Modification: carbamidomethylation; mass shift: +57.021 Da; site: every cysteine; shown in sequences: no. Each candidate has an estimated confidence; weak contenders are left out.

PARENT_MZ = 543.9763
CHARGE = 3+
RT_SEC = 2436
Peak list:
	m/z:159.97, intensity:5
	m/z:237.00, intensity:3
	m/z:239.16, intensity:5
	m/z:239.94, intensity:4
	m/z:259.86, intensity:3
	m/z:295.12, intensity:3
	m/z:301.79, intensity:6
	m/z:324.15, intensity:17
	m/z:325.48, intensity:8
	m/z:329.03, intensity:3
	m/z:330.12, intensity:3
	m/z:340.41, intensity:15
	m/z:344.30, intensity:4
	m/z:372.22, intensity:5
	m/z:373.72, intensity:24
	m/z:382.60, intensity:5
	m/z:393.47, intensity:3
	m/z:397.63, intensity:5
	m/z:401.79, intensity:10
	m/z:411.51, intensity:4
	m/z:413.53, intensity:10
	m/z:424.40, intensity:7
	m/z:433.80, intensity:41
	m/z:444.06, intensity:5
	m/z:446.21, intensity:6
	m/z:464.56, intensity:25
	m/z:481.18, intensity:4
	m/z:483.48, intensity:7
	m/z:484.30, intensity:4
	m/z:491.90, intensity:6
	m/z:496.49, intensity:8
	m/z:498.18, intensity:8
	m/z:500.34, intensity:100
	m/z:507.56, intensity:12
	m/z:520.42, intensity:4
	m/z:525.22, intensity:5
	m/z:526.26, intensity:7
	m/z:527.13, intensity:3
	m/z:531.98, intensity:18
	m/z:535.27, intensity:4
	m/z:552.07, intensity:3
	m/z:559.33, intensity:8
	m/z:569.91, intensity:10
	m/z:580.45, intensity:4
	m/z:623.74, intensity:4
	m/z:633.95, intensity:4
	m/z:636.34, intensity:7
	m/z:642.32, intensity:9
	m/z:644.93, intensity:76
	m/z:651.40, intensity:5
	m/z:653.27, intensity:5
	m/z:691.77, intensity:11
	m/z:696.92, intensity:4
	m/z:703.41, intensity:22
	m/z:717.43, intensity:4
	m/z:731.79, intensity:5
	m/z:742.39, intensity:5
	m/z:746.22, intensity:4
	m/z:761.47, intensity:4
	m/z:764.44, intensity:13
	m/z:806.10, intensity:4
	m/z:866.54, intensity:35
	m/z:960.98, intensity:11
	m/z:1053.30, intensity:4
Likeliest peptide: EVLPDPIYGSIVVTK, probability 0.99
Molecular formula: C76H124N16O23
Monoisotopic mass: 1628.9025 Da
Mass error: +2.8 ppm
Share of listed intensity explained: 43%
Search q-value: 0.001
Protein match: Small ribosomal subunit protein uS7 (rpsG, A0A1F2PDK2)
Peaks accounted for: 446.21 [y4] | 559.33 [y5] | 703.41 [y7] | 866.54 [y8] | 433.80 [y8++] | 644.93 [y12++] | 651.40 [b6] | 764.44 [b7] | 464.56 [b8++] | 642.32 [b12++] | 691.77 [b13++] | 373.72 [b7-H2O++] | 324.15 [b3-H2O or y6++]

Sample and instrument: Species listed for the study: Acetobacterium wieringae and Anaerotignum neopropionicum DSM 3847. Conditions of this sample: strain: Acetobacterium wieringae strain JM + Anaerotignum neopropionicum DSM 3847; material: cell pellet; treatment: carbon monoxide with 20 mM acetate; medium: basal medium with 1 mM formate, 0.1 g/L yeast extract, 20 mM acetate, CO/N2/CO2 (50:30:20) headspace; time: day 15; extract: SDS lysate, in-gel trypsin digest; fraction: gel slice 4. Digestion protease: trypsin. Fragment spectra were generated by CID and measured on LTQ Orbitrap. MS2 resolution: low (0.5 m/z tolerance).